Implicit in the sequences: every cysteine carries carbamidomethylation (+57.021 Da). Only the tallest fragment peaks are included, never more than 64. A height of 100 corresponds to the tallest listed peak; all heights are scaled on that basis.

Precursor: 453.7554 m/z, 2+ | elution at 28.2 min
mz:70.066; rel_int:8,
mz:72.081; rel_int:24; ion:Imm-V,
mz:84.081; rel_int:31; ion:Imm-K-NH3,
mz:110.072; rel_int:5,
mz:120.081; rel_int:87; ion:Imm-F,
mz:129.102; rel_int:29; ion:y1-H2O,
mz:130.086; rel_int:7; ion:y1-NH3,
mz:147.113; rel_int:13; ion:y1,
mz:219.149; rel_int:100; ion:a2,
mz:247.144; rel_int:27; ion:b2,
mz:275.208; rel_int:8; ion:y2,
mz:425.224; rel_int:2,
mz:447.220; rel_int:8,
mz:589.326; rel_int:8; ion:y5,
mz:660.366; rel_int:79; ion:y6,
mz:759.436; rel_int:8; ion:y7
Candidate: FVAGQEKK
Posterior probability: 99%
Other candidates: none
PTMs: none | Molecular formula: C41H67N11O12 | Calculated monoisotopic mass: 905.4971 Da | Share of listed intensity explained: 95% | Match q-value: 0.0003 | Protein match: Organic hydroperoxide resistance protein (ohr, Q88LR9) | Order not fixed by the main ion series: G4-E6

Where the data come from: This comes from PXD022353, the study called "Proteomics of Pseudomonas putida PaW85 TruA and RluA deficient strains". The origin of the sample is Pseudomonas putida KT2440. The sample: strain: PaW85 (KT2440 isogenic); material: whole cells; genotype: wild type; medium: M9 glucose + casamino acids; time: mid-log phase. The sample was digested using trypsin. The peptides were measured on LTQ Orbitrap XL.